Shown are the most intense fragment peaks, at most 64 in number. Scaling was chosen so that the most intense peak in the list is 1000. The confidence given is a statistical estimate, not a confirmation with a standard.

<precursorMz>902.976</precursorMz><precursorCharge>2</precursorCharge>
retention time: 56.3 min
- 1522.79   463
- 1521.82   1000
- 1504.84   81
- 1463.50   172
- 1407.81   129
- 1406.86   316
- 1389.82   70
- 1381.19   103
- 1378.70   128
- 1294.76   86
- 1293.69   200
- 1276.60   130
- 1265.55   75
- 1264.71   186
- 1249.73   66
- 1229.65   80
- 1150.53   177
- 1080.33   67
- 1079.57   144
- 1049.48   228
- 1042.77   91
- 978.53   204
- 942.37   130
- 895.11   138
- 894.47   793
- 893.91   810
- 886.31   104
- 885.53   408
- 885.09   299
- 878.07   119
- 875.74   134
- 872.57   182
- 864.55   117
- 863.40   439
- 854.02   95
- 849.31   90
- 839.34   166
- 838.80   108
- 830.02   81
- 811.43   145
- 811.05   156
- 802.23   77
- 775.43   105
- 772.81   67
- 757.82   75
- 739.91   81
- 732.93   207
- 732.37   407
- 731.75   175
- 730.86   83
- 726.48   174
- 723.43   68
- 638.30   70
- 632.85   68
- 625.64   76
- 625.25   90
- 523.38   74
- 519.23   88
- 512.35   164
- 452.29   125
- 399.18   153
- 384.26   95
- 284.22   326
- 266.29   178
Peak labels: y2 +HK (284.22) | y3 +D (399.18) | y4 +I (512.35) | y5 +I (625.25) | y6 +T (726.48) | y7 +H (863.40) | y8 +D (978.53) | y9 +A (1049.48) | y10 +T (1150.53) | y11 +N (1264.71) | y11²⁺ (632.85) | y13²⁺ +TL (739.91) | y14²⁺ +A (775.43) | y15²⁺ +A (811.05) | b10 (942.37) | b11 +H (1079.57) | b13 +TI (1293.69) | b14 +I (1406.86) | b15 +D (1521.82) | b16²⁺ +H (830.02) | b6-H2O (523.38) | b7-NH3 (638.30) | b13-NH3 (1276.60) | b14-NH3 (1389.82) | b15-NH3 (1504.84) | prec-H2O²⁺ (893.91) | y7 M+1 (864.55) | y11 M+1 (1265.55) | b13 M+1 (1294.76) | b14 M+1 (1407.81) | b15 M+1 (1522.79)
What it could be:
* LAAATLNTADHTIIDHK [99%]
Modifications: none; Formula: C78H129N23O26; Monoisotopic mass: 1803.9479 Da; From protein: Transketolase (AB1Y20_001619, A0AB34K965); Protein positions: 178-194; Taxon: Prymnesium parvum; Residues the ladder does not order: L1-A2, T5-L6

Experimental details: The sample analysed here came from Prymnesium parvum. Conditions of this sample: strain: 12B1; material: lyophilized cell pellet; extract: tryptic peptides (urea/SDS lysate). Proteolysis was carried out with trypsin. The instrument in this experiment was Orbitrap Fusion; ions were fragmented by CID. MS2 resolution: low (0.5 m/z tolerance).